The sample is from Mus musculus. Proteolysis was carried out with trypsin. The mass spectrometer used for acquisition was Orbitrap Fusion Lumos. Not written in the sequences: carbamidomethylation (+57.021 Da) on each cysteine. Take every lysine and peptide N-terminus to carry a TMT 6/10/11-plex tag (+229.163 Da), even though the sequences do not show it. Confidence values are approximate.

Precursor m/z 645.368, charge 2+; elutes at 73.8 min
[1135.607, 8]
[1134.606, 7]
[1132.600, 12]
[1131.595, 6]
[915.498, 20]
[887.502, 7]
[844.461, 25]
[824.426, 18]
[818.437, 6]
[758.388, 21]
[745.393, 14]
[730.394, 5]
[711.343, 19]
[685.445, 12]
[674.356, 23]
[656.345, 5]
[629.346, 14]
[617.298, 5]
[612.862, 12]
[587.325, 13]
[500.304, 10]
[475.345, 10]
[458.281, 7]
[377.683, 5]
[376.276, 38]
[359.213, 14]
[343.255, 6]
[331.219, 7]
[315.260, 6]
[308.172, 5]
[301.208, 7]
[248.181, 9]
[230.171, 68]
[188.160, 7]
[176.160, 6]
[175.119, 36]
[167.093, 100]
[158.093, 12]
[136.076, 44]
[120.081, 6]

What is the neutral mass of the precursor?
Taking the proton mass 1.00728 off the m/z and then multiplying by 2 gives 1288.721 Da.

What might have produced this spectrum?
IESGELGLSR
Chance of being right: 0.99
Competing matches: none

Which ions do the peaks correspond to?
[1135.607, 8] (n/a)
[1134.606, 7] (n/a)
[1132.600, 12] (n/a)
[1131.595, 6] (n/a)
[915.498, 20] (b_7)
[887.502, 7] (a_7)
[844.461, 25] (n/a)
[824.426, 18] (n/a)
[818.437, 6] (y_8)
[758.388, 21] (n/a)
[745.393, 14] (b_5)
[730.394, 5] (n/a)
[711.343, 19] (n/a)
[685.445, 12] (n/a)
[674.356, 23] (n/a)
[656.345, 5] (n/a)
[629.346, 14] (n/a)
[617.298, 5] (n/a)
[612.862, 12] (n/a)
[587.325, 13] (n/a)
[500.304, 10] (n/a)
[475.345, 10] (n/a)
[458.281, 7] (n/a)
[377.683, 5] (n/a)
[376.276, 38] (n/a)
[359.213, 14] (n/a)
[343.255, 6] (b_1)
[331.219, 7] (n/a)
[315.260, 6] (a_1)
[308.172, 5] (n/a)
[301.208, 7] (n/a)
[248.181, 9] (n/a)
[230.171, 68] (intact tag)
[188.160, 7] (n/a)
[176.160, 6] (n/a)
[175.119, 36] (y_1)
[167.093, 100] (n/a)
[158.093, 12] (y_1-NH3)
[136.076, 44] (n/a)
[120.081, 6] (n/a)

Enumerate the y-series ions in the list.
y1 and y8.